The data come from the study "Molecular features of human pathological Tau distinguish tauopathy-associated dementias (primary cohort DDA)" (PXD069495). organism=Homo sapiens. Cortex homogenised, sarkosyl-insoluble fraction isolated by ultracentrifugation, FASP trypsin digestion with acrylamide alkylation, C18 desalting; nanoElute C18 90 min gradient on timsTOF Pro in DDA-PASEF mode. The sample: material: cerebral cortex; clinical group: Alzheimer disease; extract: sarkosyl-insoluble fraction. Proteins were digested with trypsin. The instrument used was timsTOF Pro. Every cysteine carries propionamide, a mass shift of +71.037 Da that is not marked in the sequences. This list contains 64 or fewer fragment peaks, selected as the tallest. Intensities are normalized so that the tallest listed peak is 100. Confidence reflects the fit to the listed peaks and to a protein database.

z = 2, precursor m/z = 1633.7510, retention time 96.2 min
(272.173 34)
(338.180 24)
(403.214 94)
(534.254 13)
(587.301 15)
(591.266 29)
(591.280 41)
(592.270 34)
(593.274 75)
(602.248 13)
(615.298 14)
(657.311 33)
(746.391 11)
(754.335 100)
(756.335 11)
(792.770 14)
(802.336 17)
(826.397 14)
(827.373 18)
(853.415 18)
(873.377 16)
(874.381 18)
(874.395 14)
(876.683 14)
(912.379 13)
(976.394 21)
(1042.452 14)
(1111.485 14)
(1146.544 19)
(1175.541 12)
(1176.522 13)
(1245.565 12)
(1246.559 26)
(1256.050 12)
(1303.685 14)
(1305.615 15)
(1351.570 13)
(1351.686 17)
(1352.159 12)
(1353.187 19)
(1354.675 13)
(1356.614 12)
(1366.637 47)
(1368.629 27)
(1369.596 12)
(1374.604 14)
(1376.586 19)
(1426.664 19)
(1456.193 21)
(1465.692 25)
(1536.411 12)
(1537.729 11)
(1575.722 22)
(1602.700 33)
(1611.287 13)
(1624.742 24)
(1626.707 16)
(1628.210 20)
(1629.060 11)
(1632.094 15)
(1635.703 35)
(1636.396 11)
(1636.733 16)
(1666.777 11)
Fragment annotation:
* 272.173 = y2 +PR
* 403.214 = y3 +M
* 534.254 = y4 +M
* 591.280 = y5 +G
* 754.335 = y6 +Y
* 853.415 = y7 +V
* 1366.637 = y11
* 1465.692 = y12 +V
* 1305.615 = y23(2+)
* 1426.664 = y25(2+) +LE
* 657.311 = b6
* 873.377 = b8 +SE
* 1245.565 = b12
* 1374.604 = b13 +E
* 1602.700 = b15 +EV
* 1575.722 = y28-NH3(2+)
* 912.379 = b9-H2O
* 1356.614 = b13-H2O
* 1624.742 = precursor-H2O(2+)
Ranked matches: {"VAEDLESEGLMAEEVQAVQQQEVYGMMPR": "99%"}
Modified residues: none | Formula: C137H220N36O50S3 | Intensity explained: 42% | Bond coverage: 14 of 28 | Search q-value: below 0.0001 | Protein: Spectrin alpha chain, non-erythrocytic 1 (SPTAN1, Q13813) | Position in protein: 1153-1181 | Species: Homo sapiens